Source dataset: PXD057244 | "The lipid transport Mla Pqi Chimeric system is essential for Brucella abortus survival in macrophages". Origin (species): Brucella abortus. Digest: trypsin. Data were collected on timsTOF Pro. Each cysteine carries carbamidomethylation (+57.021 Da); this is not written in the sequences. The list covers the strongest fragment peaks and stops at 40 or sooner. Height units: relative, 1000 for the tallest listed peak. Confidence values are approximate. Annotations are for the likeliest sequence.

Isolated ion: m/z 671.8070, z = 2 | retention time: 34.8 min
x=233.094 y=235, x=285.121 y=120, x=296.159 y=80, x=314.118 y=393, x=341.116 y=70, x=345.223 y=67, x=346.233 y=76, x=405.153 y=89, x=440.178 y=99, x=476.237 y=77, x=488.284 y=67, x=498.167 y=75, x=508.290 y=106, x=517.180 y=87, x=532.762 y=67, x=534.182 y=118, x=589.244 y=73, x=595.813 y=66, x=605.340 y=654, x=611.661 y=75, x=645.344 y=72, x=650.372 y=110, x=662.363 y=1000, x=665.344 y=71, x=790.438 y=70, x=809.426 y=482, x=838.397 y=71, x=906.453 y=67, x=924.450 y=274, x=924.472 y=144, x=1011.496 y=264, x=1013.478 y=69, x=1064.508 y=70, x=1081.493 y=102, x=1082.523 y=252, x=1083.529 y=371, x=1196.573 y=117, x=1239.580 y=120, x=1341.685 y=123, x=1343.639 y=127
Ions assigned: 345.223 = y3, 508.290 = y4, 605.340 = y5, 662.363 = y6, 809.426 = y7, 924.450 = y8, 1011.496 = y9, 1082.523 = y10, 534.182 = b5, 645.344 = y6-NH3, 906.453 = y8-H2O, 1064.508 = y10-H2O, 532.762 = y10-H2O++, 314.118 = b3-H2O, 233.094 = a2
Matches:
1. EMASDFGPYGIR (0.99)
Molecular formula: C59H87N15O19S | Monoisotopic mass: 1341.6023 Da | Error: -2.2 ppm | Intensity explained: 62% | Source protein: Oxidoreductase, short chain dehydrogenase/reductase family (BruAb1_0113, Q57FQ5) | Taxon: Brucella abortus | Order taken from the database: E1-M2, G10-R12